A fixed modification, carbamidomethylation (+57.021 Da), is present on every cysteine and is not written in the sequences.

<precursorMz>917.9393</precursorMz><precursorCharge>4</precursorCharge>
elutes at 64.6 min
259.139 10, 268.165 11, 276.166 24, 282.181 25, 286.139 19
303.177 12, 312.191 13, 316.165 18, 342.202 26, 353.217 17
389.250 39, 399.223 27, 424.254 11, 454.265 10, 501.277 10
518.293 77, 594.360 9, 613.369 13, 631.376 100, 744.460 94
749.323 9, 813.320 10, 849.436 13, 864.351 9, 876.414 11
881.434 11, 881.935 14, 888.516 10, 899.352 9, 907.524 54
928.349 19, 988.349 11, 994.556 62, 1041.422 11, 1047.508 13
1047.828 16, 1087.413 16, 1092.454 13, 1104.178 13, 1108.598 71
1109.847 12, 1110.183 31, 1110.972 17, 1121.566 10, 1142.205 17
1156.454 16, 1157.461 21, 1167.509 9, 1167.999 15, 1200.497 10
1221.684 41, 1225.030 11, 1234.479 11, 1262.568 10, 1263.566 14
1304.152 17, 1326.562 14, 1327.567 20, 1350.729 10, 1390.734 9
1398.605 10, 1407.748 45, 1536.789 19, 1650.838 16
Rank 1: DLLGMTADEMHEVFKEWNEGDLNSYLIEITR
Assignment confidence: 90%
Modifications: none; Molecular formula: C161H246N40O54S2; Monoisotopic mass: 3667.7174 Da; Error: +2.9 ppm; Backbone bonds with an ion: 11 of 30; Protein match: 6-phosphogluconate dehydrogenase, decarboxylating (gnd, L7VV64); Location: 207-237; Precursor neutral mass: 3667.728 Da; Order taken from the database: D1-L3, M5-D21, T30-R31
Peaks accounted for:
259.139 10 = y2-NH3, 268.165 11 = ?, 276.166 24 = y2, 282.181 25 = ?, 286.139 19 = internal-GDL
303.177 12 = ?, 312.191 13 = ?, 316.165 18 = ?, 342.202 26 = b3, 353.217 17 = ?
389.250 39 = y3, 399.223 27 = b4, 424.254 11 = ?, 454.265 10 = y7²⁺, 501.277 10 = ?
518.293 77 = y4, 594.360 9 = ?, 613.369 13 = y5-H2O, 631.376 100 = y5, 744.460 94 = y6
749.323 9 = ?, 813.320 10 = ?, 849.436 13 = ?, 864.351 9 = ?, 876.414 11 = ?
881.434 11 = ?, 881.935 14 = ?, 888.516 10 = ?, 899.352 9 = ?, 907.524 54 = y7
928.349 19 = ?, 988.349 11 = ?, 994.556 62 = y8, 1041.422 11 = ?, 1047.508 13 = ?
1047.828 16 = ?, 1087.413 16 = ?, 1092.454 13 = ?, 1104.178 13 = ?, 1108.598 71 = y9
1109.847 12 = y28³⁺, 1110.183 31 = y28³⁺+i, 1110.972 17 = ?, 1121.566 10 = ?, 1142.205 17 = ?
1156.454 16 = ?, 1157.461 21 = ?, 1167.509 9 = ?, 1167.999 15 = ?, 1200.497 10 = ?
1221.684 41 = y10, 1225.030 11 = ?, 1234.479 11 = ?, 1262.568 10 = ?, 1263.566 14 = ?
1304.152 17 = ?, 1326.562 14 = ?, 1327.567 20 = ?, 1350.729 10 = ?, 1390.734 9 = ?
1398.605 10 = ?, 1407.748 45 = ?, 1536.789 19 = ?, 1650.838 16 = ?

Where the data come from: Experimental condition: organism: SEM1b microbial consortium (Ruminiclostridium thermocellum, Coprothermobacter proteolyticus, Methanothermobacter thermautotrophicus and others); material: cells from culture; medium: spruce cellulose medium; time: 18 h. Proteins were cut into peptides with trypsin. The measurements used Q Exactive as the mass spectrometer and HCD for fragmentation.